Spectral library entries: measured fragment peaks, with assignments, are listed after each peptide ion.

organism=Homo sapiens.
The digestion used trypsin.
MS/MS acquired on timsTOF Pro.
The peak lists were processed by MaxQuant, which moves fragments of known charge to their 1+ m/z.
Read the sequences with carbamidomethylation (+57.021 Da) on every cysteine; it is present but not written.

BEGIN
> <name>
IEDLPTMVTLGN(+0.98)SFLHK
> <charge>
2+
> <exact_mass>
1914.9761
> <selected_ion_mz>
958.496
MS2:
- 275.173 | 0.06
- 358.160 | 0.92 "b3"
- 412.180 | 0.05
- 425.240 | 0.04
- 429.215 | 0.15 "int(PTMV)"
- 443.250 | 0.19 "a4"
- 454.215 | 0.05
- 471.244 | 0.22 "b4"
- 530.258 | 0.07
- 544.324 | 0.05 "y4"
- 556.262 | 0.05
- 558.255 | 0.04
- 568.292 | 0.06 "b5"
- 575.277 | 0.05
- 576.272 | 0.05
- 616.336 | 0.04
- 625.341 | 0.06
- 631.357 | 0.33 "y5"
- 651.340 | 0.05 "b6-18"
- 657.301 | 0.11
- 669.289 | 0.05
- 669.346 | 0.05 "b6"
- 671.340 | 0.05
- 673.305 | 0.05
- 683.347 | 0.07
- 700.379 | 0.04
- 746.386 | 0.11 "y6"
- 754.377 | 0.04
- 770.409 | 0.05
- 772.392 | 0.05 "a7"
- 782.378 | 0.09 "b7-18"
- 786.366 | 0.06
- 800.394 | 0.06 "b7"
- 801.384 | 0.04
- 803.403 | 0.46 "y7"
- 895.409 | 0.07
- 900.458 | 0.07
- 916.492 | 0.24 "y8"
- 950.987 | 0.05
- 960.522 | 0.08
- 961.037 | 0.06
- 1000.510 | 0.04 "b9"
- 1017.540 | 0.50 "y9"
- 1092.582 | 0.13
- 1113.591 | 0.04 "b10"
- 1116.608 | 0.34 "y10"
- 1124.533 | 0.05
- 1281.645 | 0.05
- 1283.556 | 0.04
- 1428.751 | 0.05
- 1445.750 | 1.00 "y13"
- 1558.834 | 0.16 "y14"
- 1673.857 | 0.12 "y15"
- 1712.818 | 0.05
- 1714.771 | 0.04
- 1784.893 | 0.06 "y16-18"
- 1801.917 | 0.08
- 1823.900 | 0.04
- 1879.962 | 0.04
- 1897.981 | 0.06
- 1915.985 | 0.41 "prec"
- 1917.901 | 0.84
- 1921.980 | 0.08
- 2045.094 | 0.07
END
P(correct): 99%